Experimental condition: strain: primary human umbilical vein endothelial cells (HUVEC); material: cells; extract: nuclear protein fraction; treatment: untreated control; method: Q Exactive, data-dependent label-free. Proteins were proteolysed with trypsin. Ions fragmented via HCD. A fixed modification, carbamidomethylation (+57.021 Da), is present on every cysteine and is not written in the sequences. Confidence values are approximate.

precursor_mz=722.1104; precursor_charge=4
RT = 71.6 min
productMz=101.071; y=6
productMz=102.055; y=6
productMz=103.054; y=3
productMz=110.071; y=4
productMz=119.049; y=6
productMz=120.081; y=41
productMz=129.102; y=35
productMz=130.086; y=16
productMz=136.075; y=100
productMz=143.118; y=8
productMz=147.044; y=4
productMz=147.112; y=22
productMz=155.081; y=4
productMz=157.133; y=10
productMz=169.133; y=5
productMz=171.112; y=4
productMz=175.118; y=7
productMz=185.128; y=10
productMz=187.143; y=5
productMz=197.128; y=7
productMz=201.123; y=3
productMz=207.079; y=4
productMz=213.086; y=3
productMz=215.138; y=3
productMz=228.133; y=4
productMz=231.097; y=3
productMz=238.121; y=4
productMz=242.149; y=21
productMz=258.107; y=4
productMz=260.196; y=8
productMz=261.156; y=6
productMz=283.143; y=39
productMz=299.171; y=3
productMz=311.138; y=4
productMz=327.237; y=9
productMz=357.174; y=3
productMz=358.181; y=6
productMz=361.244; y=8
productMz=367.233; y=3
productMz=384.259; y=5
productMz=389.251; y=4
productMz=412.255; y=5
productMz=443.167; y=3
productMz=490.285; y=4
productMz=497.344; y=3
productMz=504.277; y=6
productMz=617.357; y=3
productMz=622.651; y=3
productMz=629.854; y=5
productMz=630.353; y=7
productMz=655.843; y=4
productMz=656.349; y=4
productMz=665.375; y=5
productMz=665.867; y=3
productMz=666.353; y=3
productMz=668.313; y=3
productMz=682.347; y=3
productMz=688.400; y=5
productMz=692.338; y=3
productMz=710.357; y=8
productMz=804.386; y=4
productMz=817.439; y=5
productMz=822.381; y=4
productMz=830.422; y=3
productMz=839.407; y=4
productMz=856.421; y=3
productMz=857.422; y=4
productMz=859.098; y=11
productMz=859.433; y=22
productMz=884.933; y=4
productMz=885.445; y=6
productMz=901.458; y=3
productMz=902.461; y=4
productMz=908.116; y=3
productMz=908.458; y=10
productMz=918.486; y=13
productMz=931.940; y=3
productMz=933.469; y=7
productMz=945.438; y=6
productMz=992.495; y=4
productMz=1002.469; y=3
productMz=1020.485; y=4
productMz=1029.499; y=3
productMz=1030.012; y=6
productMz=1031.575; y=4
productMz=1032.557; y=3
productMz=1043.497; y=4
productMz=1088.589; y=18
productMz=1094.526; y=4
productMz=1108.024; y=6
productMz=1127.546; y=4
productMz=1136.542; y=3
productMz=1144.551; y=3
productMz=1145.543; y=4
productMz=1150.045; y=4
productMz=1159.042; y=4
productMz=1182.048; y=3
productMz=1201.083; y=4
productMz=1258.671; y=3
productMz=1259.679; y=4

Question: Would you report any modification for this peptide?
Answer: None to report.

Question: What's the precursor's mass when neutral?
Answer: A neutral mass of 2884.412 Da follows from (m/z − 1.00728) × 4.

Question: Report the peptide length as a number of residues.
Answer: 25 residues long.

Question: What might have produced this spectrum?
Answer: YFSNRPGPTPGCQLPRPNCPVETLK
Assignment confidence: almost certain, 99%

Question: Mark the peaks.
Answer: 147.112 -> y1, 260.196 -> y2, 361.244 -> y3, 490.285 -> y4, 655.843 -> y11++, 884.933 -> y15++, 933.469 -> y16++, 622.651 -> y16+++, 859.098 -> y23+++, 908.116 -> y24+++, 311.138 -> b2, 668.313 -> b5, 822.381 -> b7, 1020.485 -> b9, 129.102 -> y1-H2O, 130.086 -> y1-NH3, 1002.469 -> b9-H2O, 283.143 -> a2, 992.495 -> a9, 358.181 -> internal SNR, 443.167 -> internal PGCQ, 101.071 -> imm Q, 102.055 -> imm E, 120.081 -> imm F, 136.075 -> imm Y, 656.349 -> y11++ 13C, 859.433 -> y23+++ 13C